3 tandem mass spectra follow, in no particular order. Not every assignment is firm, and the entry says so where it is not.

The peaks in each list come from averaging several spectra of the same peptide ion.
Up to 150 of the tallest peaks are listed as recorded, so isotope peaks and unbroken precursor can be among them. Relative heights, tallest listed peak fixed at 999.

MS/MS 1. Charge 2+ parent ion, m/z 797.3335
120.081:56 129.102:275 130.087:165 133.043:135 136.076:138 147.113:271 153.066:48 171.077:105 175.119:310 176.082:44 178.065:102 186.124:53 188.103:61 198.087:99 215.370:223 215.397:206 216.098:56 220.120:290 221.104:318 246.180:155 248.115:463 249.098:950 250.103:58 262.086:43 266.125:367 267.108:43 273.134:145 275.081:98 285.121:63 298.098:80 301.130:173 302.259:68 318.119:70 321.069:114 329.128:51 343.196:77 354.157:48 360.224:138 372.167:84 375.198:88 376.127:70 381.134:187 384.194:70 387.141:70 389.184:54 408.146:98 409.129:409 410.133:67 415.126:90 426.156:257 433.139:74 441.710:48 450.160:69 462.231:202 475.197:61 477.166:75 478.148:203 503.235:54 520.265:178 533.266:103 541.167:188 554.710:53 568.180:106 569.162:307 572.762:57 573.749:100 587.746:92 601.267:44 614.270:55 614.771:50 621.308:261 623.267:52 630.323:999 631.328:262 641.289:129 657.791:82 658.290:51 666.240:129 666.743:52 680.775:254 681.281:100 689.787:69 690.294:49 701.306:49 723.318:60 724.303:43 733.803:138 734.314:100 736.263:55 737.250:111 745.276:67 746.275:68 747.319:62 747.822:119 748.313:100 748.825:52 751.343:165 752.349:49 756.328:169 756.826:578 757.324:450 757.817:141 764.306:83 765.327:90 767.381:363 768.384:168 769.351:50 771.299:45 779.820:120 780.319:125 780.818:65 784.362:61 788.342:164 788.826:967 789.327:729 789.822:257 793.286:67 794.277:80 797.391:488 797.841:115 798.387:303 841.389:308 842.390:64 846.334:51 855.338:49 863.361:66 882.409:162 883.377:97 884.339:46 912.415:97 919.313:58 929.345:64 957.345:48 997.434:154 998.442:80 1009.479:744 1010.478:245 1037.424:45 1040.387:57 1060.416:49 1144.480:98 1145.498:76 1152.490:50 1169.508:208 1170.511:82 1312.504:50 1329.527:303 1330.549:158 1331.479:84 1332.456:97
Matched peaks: 630.323 -> y6, 788.826 -> precursor-NH3^2, 789.327 -> precursor-NH3^2 13C, 767.381 -> y7, 175.119 -> y1, 631.328 -> y6 13C, 789.822 -> precursor-NH3^2 13C2, 680.775 -> y12-H2O^2, 462.231 -> y4, 768.384 -> y7 13C, 882.409 -> y8, 997.434 -> y9, 533.266 -> y5, 681.281 -> y12-H2O^2 13C, 198.087 -> b2-H2O, 765.327 -> precursor-CH4SO^2, 375.198 -> y3, 657.791 -> y12-CH4SO^2, 998.442 -> y9 13C, 433.139 -> b4-NH3, 384.194 -> y7^2, 450.160 -> b4, 689.787 -> y12^2, 410.133 -> int M[Oxidation]FD, 285.121 -> b3-H2O, 188.103 -> a2, 572.762 -> y10^2, 120.081 -> immonium F, 216.098 -> b2, 658.290 -> y12-CH4SO^2 13C, 690.294 -> y12^2 13C, 441.710 -> y8^2, 724.303 -> y13-H2O^2
Leading candidate: QSSM[Oxidation]FDDHPASAER
Conf.: confident
Mods: oxidation on M4
Elemental formula: C64H96N20O26S
Bonds covered: 10 of 13
Source protein: Metalloprotease LoiP (loiP, P25894)
Residues: 225-238

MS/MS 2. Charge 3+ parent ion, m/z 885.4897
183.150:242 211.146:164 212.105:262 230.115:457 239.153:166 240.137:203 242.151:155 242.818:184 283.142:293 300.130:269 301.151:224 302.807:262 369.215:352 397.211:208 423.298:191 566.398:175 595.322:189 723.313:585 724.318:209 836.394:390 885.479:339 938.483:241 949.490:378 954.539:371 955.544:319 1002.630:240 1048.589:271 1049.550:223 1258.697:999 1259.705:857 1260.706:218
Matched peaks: 1258.697 -> y13, 1259.705 -> y13 13C, 723.313 -> y8, 230.115 -> b2, 836.394 -> y9, 949.490 -> y10, 283.142 -> b3-H2O, 1048.589 -> y21-NH3^2, 212.105 -> b2-H2O, 183.150 -> int PI-CO, 938.483 -> b9-H2O, 301.151 -> b3, 1260.706 -> y13 13C2, 724.318 -> y8 13C, 397.211 -> b4-NH3, 423.298 -> int PIVL, 595.322 -> b6-H2O, 211.146 -> int PI, 242.151 -> int IQ
Leading candidate: QTAIQATIELAQKPIVLIGGC[Carbamidomethyl]TGSGK
Conf.: tentative

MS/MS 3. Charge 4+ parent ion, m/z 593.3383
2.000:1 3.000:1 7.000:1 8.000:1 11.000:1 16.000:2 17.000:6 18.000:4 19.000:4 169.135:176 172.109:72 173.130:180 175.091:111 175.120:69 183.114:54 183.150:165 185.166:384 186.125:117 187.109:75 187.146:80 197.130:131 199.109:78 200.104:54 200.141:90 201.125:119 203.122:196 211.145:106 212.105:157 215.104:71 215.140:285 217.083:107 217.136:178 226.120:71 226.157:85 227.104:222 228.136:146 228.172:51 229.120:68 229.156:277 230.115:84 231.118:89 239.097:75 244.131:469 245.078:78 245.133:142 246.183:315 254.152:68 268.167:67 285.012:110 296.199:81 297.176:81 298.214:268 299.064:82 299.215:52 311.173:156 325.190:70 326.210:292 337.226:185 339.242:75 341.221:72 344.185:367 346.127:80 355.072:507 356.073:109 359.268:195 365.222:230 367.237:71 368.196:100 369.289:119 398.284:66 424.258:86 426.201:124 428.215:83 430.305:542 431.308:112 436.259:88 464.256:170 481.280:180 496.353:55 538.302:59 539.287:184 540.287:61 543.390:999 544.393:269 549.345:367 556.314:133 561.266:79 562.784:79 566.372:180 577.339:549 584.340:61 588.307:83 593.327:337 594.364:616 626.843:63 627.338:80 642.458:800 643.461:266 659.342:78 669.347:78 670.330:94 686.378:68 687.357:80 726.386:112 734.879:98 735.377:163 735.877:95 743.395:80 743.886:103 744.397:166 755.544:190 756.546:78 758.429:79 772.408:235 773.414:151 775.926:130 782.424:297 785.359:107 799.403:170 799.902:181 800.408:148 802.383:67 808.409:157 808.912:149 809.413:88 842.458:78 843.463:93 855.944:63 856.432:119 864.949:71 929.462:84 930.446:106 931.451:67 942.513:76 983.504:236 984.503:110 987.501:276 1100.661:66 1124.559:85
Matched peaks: 543.390 -> y5, 642.458 -> y6, 430.305 -> y4, 344.185 -> b6^2, 246.183 -> y2, 229.156 -> y2-NH3, 544.393 -> y5 13C, 298.214 -> int IAL, 643.461 -> y6 13C, 359.268 -> y3, 755.544 -> y7, 799.902 -> b15-H2O^2 13C, 799.403 -> b15-H2O^2, 744.397 -> b14^2 13C, 735.377 -> b14-NH3^2, 808.409 -> b15^2, 311.173 -> b3-NH3, 808.912 -> b15^2 13C, 800.408 -> b15-H2O^2 13C2, 556.314 -> b5, 426.201 -> b4-NH3, 856.432 -> b16-NH3^2, 431.308 -> y4 13C, 785.359 -> b7-NH3, 930.446 -> b9, 743.886 -> b14^2, 734.879 -> b14-H2O^2, 735.877 -> b14-NH3^2 13C, 670.330 -> b6-NH3, 809.413 -> b15^2 13C2, 428.215 -> b8-H2O^2, 627.338 -> b12-NH3^2, 346.127 -> int TDE, 687.357 -> b6, 669.347 -> b6-H2O, 756.546 -> y7 13C, 172.109 -> a2, 864.949 -> b16^2, 686.378 -> b13^2, 802.383 -> b7, 931.451 -> b9 13C, 1100.661 -> y10, 398.284 -> int GKLV, 855.944 -> b16-H2O^2, 626.843 -> b12-H2O^2, 538.302 -> b5-H2O, 200.104 -> b2, 299.215 -> int GKL, 228.172 -> y2-H2O
Leading candidate: QAKDIMDAGKLVTDELVIALVK
Conf.: confident
Mods: none
Elemental formula: C105H184N26O33S
Bonds covered: 14 of 21
Source protein: Adenylate kinase (adk, P69441)
Residues: 48-69

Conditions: The biological material was derived from Escherichia coli. Peptides were fragmented with HCD.